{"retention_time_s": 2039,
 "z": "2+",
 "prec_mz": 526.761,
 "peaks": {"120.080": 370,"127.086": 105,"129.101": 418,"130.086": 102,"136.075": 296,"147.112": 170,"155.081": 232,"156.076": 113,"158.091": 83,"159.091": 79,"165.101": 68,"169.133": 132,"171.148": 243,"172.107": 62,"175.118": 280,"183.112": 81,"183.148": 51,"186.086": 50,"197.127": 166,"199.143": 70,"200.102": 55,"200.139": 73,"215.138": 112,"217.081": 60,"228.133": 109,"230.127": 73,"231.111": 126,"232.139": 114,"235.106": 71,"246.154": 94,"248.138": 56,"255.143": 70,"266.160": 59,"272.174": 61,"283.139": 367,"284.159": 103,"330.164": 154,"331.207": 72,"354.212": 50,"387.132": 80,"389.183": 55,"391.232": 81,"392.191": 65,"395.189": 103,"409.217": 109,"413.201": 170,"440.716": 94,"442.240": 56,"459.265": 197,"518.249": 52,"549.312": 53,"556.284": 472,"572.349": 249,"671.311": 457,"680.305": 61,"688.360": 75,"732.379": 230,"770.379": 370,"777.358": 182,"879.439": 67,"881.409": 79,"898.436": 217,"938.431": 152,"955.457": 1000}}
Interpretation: PGQVDFYAR - confident
Modified residues: none; Formula: C48H69N13O14; Matched intensity: 54%; Cleavages seen: 8 of 8; Species: Homo sapiens; Neutral mass: 1051.507 Da
Fragment matches: 120.080 -> immonium F; 127.086 -> a2; 136.075 -> immonium Y; 155.081 -> b2; 158.091 -> y1-NH3; 175.118 -> y1; 186.086 -> internal GQ; 200.139 -> internal QV-CO; 228.133 -> internal QV; 235.106 -> internal YA; 246.154 -> y2; 255.143 -> a3; 283.139 -> b3; 392.191 -> y3-NH3; 409.217 -> y3; 440.716 -> y7-H2O^2+; 518.249 -> prec-NH3^2+; 556.284 -> y4; 671.311 -> y5; 770.379 -> y6; 881.409 -> y7-NH3; 898.436 -> y7; 938.431 -> y8-NH3; 955.457 -> y8

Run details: The sample material stems from Homo sapiens. Sample details: clinical group: histologically normal; time: fetal; material: heart; extract: basic reversed-phase peptide fractionation; method: basic reversed-phase fractionation, LTQ Orbitrap Elite; fraction: 18. The data were collected using HCD fragmentation.